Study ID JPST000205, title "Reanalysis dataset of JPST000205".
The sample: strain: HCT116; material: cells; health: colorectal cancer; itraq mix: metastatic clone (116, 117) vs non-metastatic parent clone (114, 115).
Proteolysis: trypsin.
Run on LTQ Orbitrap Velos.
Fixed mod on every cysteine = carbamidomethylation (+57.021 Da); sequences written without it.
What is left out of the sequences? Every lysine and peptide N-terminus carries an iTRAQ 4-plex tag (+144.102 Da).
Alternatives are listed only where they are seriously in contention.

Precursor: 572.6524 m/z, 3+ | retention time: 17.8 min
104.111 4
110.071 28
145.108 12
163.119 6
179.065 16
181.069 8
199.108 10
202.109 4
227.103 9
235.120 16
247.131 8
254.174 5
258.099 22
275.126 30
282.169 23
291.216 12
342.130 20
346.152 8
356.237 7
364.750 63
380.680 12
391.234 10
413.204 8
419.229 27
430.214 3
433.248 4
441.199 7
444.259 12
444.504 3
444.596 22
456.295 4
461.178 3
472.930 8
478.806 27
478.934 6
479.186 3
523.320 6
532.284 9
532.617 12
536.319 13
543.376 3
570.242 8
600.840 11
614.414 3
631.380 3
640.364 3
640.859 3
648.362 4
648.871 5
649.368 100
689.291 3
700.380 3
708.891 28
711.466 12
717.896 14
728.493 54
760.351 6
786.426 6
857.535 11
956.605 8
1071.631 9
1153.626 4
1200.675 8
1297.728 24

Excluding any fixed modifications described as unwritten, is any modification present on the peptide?
No, none to report.

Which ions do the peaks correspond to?
| m/z | ion |
|---|---|
| 291.216 | y1 +K |
| 728.493 | y5 |
| 364.750 | y5^2+ |
| 857.535 | y6 +E |
| 956.605 | y7 +V |
| 478.806 | y7^2+ |
| 1071.631 | y8 +D |
| 536.319 | y8^2+ |
| 1200.675 | y9 +E |
| 600.840 | y9^2+ |
| 1297.728 | y10 +P |
| 649.368 | y10^2+ |
| 433.248 | y10^3+ |
| 717.896 | y11^2+ +H |
| 478.934 | y11^3+ |
| 282.169 | b1 +H |
| 419.229 | b2 +H |
| 760.351 | b5 +PED |
| 380.680 | b5^2+ |
| 430.214 | b6^2+ +V |
| 543.376 | y3-NH3 |
| 614.414 | y4-NH3 |
| 711.466 | y5-NH3 |
| 356.237 | y5-NH3^2+ |
| 640.364 | y10-H2O^2+ |
| 640.859 | y10-NH3^2+ |
| 708.891 | y11-H2O^2+ |
| 254.174 | a1 |
| 391.234 | a2 |
| 199.108 | internal-PE-CO |
| 227.103 | internal-PE |
| 235.120 | internal-HP |
| 342.130 | internal-PED |
| 441.199 | internal-PEDV |
| 479.186 | internal-HPED |
| 570.242 | internal-PEDVE |
| 110.071 | Imm-H |
| 145.108 | tag ion |

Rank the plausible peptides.
HHPEDVEPALRK, 0.99